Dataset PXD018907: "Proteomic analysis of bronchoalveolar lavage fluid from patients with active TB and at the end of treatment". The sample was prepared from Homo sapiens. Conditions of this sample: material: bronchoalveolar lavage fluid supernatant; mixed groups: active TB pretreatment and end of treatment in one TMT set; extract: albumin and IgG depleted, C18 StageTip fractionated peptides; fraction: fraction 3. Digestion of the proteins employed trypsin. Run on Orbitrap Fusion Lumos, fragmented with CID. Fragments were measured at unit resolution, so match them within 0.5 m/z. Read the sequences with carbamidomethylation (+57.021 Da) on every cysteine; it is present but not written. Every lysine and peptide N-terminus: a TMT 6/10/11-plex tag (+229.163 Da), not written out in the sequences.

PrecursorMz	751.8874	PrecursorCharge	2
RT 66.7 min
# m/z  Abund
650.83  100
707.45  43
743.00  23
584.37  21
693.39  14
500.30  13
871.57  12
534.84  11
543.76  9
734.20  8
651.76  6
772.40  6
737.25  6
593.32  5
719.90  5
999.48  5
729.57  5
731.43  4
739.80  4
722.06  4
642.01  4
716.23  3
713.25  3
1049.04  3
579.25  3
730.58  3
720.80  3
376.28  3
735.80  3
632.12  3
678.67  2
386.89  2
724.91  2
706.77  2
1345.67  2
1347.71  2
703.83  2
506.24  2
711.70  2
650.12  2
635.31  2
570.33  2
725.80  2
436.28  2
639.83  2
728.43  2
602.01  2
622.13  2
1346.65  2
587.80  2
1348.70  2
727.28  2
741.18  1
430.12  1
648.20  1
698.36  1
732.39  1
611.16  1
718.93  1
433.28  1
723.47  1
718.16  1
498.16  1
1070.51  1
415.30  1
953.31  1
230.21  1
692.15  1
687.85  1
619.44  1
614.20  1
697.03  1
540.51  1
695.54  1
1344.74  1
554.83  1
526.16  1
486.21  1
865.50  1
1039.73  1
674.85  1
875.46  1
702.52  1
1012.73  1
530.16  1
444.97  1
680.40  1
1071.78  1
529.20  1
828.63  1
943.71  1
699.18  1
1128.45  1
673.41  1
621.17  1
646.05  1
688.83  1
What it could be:
1. FEEHVQSVDIA, probability 99%
PTMs: only the fixed ones; Chemical formula: C64[13C]4H104N15[15N]O22; Monoisotopic mass: 1501.7616 Da; Precursor error: -0.9 ppm; Intensity explained: 58%; Source protein: Elongation factor 1-delta (EEF1D, P29692); Organism: Homo sapiens; Precursor neutral mass: 1501.760 Da; Cleavage: one end was not made by the enzyme
Interpreted peaks:
500.30: b6(2+)
534.84: b7-H2O(2+)
543.76: b7(2+)
584.37: b8-H2O(2+)
650.83: b9(2+)
707.45: b10(2+)
731.43: y7
732.39: y7 iso1
743.00: precursor-H2O(2+)
772.40: b4
871.57: b5
999.48: b6